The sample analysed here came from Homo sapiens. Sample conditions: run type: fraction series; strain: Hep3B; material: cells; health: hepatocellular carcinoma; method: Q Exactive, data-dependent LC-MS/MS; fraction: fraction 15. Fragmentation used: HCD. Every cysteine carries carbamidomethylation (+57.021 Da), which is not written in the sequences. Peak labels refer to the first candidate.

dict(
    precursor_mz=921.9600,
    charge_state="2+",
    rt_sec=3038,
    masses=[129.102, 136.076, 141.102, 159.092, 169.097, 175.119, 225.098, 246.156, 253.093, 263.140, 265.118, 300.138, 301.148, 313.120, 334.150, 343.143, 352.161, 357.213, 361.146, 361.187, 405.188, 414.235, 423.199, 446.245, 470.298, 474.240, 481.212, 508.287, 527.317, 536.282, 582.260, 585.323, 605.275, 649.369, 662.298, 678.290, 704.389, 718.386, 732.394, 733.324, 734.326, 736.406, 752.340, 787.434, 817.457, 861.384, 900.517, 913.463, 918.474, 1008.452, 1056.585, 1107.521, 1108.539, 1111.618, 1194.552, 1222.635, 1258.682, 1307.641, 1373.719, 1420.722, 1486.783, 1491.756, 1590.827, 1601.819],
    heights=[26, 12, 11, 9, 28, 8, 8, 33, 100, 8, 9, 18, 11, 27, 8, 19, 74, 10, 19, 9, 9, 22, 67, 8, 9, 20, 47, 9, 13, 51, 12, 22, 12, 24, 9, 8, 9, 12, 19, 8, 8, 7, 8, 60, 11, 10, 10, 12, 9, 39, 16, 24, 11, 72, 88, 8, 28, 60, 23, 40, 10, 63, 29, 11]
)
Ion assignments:
  175.119 y1 +R
  246.156 y2 +A
  733.324 y6
  861.384 y7 +Q
  1008.452 y8 +F
  1107.521 y9 +V
  1194.552 y10 +S
  1307.641 y11 +L
  1420.722 y12 +L
  1491.756 y13 +A
  1590.827 y14 +V
  253.093 b2 +DH
  352.161 b3 +V
  423.199 b4 +A
  536.282 b5 +L
  649.369 b6 +L
  736.406 b7 +S
  334.150 b3-H2O
  405.188 b4-H2O
  718.386 b7-H2O
  817.457 b8-H2O
  225.098 a2
  508.287 a5
  159.092 imm W
Candidate sequences:
1. DHVALLSVFQAWDDAR, probability 99%
Modified residues: none
Formula: C83H123N23O25
Monoisotopic mass: 1841.9060 Da
Mass error: -0.3 ppm
Explained intensity: 53%
Backbone bonds with an ion: 11 of 15
Observed mass: 1841.905 Da
Residues the ladder does not order: D1-H2, A11-D14